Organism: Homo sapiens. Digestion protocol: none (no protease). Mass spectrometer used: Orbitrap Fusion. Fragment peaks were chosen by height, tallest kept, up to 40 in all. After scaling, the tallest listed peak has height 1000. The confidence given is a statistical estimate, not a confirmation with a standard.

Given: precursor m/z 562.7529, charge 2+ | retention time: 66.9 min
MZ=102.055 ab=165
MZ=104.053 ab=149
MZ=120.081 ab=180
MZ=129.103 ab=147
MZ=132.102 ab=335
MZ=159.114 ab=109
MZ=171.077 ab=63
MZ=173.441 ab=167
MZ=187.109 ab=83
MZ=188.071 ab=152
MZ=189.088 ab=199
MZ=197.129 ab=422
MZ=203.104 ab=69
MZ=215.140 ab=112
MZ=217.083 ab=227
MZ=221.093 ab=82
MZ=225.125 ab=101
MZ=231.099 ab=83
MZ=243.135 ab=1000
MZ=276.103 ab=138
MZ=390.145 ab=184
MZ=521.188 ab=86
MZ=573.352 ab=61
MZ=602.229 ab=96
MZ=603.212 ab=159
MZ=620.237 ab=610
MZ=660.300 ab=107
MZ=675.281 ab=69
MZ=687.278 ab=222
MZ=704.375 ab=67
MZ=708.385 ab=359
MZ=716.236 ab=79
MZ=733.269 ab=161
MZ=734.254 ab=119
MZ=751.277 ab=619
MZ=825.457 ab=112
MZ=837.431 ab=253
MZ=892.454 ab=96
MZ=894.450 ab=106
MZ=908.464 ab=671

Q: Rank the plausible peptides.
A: TEM[+15.9949]QNMIEL (95%)

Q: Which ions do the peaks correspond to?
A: 102.055 is imm(E) | 104.053 is imm(M) | 132.102 is y1 | 203.104 is a2 | 231.099 is b2 | 243.135 is y2-H2O | 276.103 is int(M[+15.9949]Q) | 390.145 is int(M[+15.9949]QN) | 521.188 is int(M[+15.9949]QNM) | 602.229 is b5-H2O | 603.212 is b5-NH3 | 620.237 is b5 | 687.278 is b6-CH4SO | 733.269 is b6-H2O | 734.254 is b6-NH3 | 751.277 is b6